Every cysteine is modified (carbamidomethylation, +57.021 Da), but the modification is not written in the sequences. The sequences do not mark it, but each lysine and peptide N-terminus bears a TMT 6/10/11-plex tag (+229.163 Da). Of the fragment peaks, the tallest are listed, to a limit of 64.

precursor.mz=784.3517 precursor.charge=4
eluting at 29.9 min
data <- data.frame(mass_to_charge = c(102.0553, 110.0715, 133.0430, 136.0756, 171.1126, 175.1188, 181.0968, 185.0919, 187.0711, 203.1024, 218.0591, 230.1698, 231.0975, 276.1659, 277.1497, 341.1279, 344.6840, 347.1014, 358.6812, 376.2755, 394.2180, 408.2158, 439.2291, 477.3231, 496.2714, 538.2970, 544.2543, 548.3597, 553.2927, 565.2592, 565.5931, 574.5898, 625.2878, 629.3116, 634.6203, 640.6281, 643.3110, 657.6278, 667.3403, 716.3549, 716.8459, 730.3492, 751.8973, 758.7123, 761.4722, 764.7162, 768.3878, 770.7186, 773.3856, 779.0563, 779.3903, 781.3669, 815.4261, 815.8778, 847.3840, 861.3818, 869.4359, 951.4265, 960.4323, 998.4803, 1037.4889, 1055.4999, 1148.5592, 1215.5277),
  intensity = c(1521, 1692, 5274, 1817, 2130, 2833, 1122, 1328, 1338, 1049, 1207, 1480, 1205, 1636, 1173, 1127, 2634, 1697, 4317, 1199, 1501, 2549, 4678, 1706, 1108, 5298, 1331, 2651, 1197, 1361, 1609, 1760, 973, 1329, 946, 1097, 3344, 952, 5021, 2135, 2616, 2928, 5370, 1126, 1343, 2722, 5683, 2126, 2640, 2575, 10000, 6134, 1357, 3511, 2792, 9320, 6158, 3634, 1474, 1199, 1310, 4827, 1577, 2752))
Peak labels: 175.1188 -> y1+; 276.1659 -> y2+; 439.2291 -> y3+; 538.2970 -> y4+; 667.3403 -> y5+; 768.3878 -> y6+; 869.4359 -> y7+; 998.4803 -> y8+; 1055.4999 -> y9+; 1215.5277 -> y10+; 496.2714 -> b2+; 553.2927 -> b3+; 277.1497 -> b3++; 716.3549 -> b4+; 358.6812 -> b4++; 815.4261 -> b5+; 408.2158 -> b5++; 1148.5592 -> b8+; 643.3110 -> b9++; 716.8459 -> b10++; 781.3669 -> b11++; 861.3818 -> b12++; 574.5898 -> b12+++; 960.4323 -> b14++; 640.6281 -> b14+++; 1037.4889 -> y9-H2O+; 951.4265 -> b14-H2O++; 185.0919 -> int TT-H2O; 187.0711 -> int GE; 203.1024 -> int TT; 218.0591 -> int CG; 231.0975 -> int ET; 347.1014 -> int CGE; 102.0553 -> E immonium; 110.0715 -> H immonium; 133.0430 -> C(cam) immonium; 136.0756 -> Y immonium; 230.1698 -> whole tag
Top candidate: EHGYVFGEHFECPTCGETTEVYTR, near certain, 99%
Theoretical neutral mass: 3133.3749 Da | Precursor mass error: +0.9 ppm | Bonds covered: 19 of 23 | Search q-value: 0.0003

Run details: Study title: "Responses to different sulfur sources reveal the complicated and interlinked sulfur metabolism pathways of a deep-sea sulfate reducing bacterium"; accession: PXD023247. Sample from Oceanidesulfovibrio marinus. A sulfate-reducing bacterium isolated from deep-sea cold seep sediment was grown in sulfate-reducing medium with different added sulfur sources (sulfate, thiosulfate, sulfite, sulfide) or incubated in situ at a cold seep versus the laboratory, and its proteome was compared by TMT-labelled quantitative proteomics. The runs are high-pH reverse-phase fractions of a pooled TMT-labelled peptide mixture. The sample: run type: fraction series; strain: CS1; material: cells. Digestion was done with trypsin. How were the spectra acquired? On Q Exactive Plus, using HCD.